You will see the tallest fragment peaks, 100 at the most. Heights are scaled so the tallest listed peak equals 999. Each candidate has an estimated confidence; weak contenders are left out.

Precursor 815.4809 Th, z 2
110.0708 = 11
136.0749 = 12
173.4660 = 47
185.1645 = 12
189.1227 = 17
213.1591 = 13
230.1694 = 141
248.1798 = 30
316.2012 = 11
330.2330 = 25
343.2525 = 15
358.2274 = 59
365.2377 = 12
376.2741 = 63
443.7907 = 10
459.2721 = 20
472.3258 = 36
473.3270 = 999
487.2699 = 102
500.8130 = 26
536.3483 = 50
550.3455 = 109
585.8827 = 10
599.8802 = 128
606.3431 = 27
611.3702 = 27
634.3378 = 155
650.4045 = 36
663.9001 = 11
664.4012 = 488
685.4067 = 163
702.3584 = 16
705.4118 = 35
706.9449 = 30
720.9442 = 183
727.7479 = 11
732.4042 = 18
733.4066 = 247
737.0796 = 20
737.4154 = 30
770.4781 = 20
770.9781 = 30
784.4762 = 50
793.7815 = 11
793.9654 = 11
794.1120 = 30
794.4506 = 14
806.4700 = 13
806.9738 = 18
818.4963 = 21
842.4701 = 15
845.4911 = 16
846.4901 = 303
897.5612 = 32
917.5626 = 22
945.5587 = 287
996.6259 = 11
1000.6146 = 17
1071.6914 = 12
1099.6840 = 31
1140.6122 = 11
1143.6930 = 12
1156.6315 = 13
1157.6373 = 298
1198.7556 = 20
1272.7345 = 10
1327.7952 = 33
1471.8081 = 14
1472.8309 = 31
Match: [TMT6plex]-QEFVIVPDPK[TMT6plex] (0.99)
Elemental formula: C71[13C]8H126N14[15N]2O20
Theoretical neutral mass: 1628.9543 Da
Precursor error: -4.3 ppm
Backbone bonds with an ion: 8 of 9
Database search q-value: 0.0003
From protein: Roadblock/LAMTOR2 domain-containing protein (CTHT_0012680, G0S183)
Organism: Chaetomium thermophilum
Precursor neutral mass: 1628.947 Da
Residues whose order the peaks leave open: P7-D8
Peak labels: 185.1645 int(VI-CO); 213.1591 int(VI); 230.1694 tag ion; 330.2330 a1; 358.2274 b1; 376.2741 y1; 459.2721 a2; 473.3270 y2; 487.2699 b2; 606.3431 a3; 634.3378 b3; 685.4067 y4; 705.4118 a4; 733.4066 b4; 784.4762 y5; 806.4700 p-H2O^2+; 806.9738 p-NH3^2+; 818.4963 a5; 846.4901 b5; 897.5612 y6; 917.5626 a6; 945.5587 b6; 996.6259 y7; 1140.6122 b8-NH3; 1143.6930 y8; 1157.6373 b8; 1272.7345 y9

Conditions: The sample was taken from Thermochaetoides thermophila. Sample details: strain: CGMCC 3.17990; material: mycelium; medium: CCM medium; time: 3 days growth; temperature: 30, 50 and 55 °C mixed in one TMT set; fraction: 1. The sample was digested using trypsin. Spectra were recorded on Q Exactive Plus using HCD fragmentation.